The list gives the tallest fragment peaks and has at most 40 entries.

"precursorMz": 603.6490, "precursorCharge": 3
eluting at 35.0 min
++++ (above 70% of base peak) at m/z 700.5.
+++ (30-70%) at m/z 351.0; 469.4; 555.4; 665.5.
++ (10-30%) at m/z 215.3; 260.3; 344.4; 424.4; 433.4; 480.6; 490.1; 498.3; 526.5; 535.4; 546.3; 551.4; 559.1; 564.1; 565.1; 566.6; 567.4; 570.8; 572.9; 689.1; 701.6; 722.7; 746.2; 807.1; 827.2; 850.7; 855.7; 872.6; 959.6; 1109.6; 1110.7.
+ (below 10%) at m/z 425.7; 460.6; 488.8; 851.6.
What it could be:
1. RGPIGLAGQSGDPGLNGSR (99%)
PTMs: none
Bond coverage: 11 of 18
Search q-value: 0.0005
Peak annotations: 351.0 y7(2+) | 424.4 b4 | 433.4 y4 | 460.6 b10-H2O(2+) | 469.4 b10(2+) | 480.6 y10(2+) | 498.3 b11(2+) | 546.3 y5 | 555.4 b12(2+) | 564.1 y12-H2O(2+) | 572.9 y12(2+) | 689.1 b15(2+) | 700.5 y7 | 701.6 y7 iso1 | 722.7 b8 | 746.2 b16(2+) | 827.2 y18(2+) | 850.7 b9 | 851.6 b9 iso1 | 872.6 y9 | 959.6 y10 | 1109.6 b12 | 1110.7 b12 iso1

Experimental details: The biological material was derived from Drosophila melanogaster. Experimental condition: strain: S2; material: cells, immunoprecipitated gel band. For digestion, trypsin was used. Setup: LTQ Orbitrap Elite, CID. Fragment m/z values are accurate only to about 0.5.